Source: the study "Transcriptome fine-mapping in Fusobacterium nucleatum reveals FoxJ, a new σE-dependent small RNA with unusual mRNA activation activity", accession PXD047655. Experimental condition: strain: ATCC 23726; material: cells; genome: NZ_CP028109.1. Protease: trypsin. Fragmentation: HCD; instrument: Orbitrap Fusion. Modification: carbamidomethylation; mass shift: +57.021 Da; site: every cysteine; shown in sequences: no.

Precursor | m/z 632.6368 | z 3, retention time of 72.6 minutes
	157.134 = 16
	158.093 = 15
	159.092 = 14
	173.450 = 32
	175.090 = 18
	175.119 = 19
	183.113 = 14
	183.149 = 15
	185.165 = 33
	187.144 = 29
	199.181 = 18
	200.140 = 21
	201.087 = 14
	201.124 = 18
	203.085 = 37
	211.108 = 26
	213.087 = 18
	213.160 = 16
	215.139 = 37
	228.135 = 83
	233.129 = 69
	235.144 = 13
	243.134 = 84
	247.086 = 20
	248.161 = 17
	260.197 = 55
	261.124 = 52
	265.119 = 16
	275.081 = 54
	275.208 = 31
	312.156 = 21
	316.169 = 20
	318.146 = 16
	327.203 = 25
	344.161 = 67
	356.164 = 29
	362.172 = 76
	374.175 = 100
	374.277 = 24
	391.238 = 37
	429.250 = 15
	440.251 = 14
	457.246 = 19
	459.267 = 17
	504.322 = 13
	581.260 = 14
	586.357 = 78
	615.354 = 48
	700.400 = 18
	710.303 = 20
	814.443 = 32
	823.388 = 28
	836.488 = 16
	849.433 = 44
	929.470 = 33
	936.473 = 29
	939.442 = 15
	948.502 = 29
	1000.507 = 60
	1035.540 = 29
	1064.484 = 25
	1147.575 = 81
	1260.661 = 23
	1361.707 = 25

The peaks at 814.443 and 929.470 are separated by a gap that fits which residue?
The step is 115.027; aspartate (D) has residue mass 115.027 and matches it.

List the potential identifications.
NCPYTIFADNNPDVKK
Confidence: very high, 99%

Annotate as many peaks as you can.
247.086,a2
275.081,b2
275.208,y2
312.156,internal PDV
344.161,internal PYT-H2O
362.172,internal PYT
374.277,y3
440.251,internal PDVK
586.357,y5
700.400,y6
814.443,y7
929.470,y8
1000.507,y9
1147.575,y10
1260.661,y11
1361.707,y12

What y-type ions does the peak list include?
y2, y3, y5, y6, y7, y8, y9, y10, y11 and y12.

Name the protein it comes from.
Dihydrofolate synthase/folylpolyglutamate synthase (folC, D5RA58), residues 190 to 205.